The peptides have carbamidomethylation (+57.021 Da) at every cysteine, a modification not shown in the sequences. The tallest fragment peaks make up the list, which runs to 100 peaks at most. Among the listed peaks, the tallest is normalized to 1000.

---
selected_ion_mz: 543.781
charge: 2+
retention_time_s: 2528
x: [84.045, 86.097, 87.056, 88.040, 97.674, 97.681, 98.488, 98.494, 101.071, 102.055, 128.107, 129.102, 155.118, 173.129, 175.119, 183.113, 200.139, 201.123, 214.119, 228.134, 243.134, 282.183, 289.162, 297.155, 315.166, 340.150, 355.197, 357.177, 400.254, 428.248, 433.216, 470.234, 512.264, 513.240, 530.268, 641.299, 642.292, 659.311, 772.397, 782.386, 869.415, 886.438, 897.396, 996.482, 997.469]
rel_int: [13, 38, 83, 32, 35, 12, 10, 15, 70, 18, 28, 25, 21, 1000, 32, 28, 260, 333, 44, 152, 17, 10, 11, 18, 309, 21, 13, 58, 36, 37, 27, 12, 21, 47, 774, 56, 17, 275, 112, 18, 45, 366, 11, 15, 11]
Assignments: Imm-E-H2O = 84.045; Imm-L/I = 86.097; Imm-N = 87.056; Imm-E = 102.055; a2 = 173.129; y1 = 175.119; b2-H2O = 183.113; int NI-CO = 200.139; b2 = 201.123; int VN = 214.119; int NI = 228.134; int IE = 243.134; y2 = 289.162; b3-H2O = 297.155; b3 = 315.166; int NIE = 357.177; a4 = 400.254; b4 = 428.248; y4 = 433.216; y5-NH3 = 513.240; y5 = 530.268; y6-H2O = 641.299; y6 = 659.311; y7 = 772.397; y8-NH3 = 869.415; y8 = 886.438
Best candidate: TVNIEPGSNR (confidence 99%)
PTMs: none
Chemical formula: C44H75N15O17
Intensity explained: 91%
Protein's organism: Leishmania tarentolae
Measured neutral mass: 1085.547 Da

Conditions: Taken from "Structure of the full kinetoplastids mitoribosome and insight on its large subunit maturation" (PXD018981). The study's record names Leishmania tarentolae and Trypanosoma cruzi cruzi. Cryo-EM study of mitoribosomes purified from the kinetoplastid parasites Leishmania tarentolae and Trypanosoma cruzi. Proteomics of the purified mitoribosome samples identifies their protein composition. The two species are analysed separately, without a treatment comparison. The digesting enzyme was trypsin. MS instrument: Q Exactive | fragmentation: HCD.